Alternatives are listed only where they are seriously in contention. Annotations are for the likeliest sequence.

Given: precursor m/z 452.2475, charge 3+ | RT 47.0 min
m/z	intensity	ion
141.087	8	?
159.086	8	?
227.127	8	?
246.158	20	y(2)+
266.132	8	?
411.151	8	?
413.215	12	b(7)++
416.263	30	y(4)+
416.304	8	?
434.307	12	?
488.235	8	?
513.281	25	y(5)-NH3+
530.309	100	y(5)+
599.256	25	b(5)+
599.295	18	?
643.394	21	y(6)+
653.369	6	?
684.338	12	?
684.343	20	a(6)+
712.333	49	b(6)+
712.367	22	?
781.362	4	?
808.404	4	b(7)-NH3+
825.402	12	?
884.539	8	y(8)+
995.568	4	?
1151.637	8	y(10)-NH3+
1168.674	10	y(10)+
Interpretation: DAFHQILNGLAR [0.99]
PTMs: none
Error: +3.9 ppm
Intensity explained: 69%
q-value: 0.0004

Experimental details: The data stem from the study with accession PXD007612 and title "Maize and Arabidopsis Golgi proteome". Species listed for the study: Arabidopsis thaliana and Zea mays. The protein sample was treated with trypsin for digestion. The spectra were recorded on TripleTOF 5600.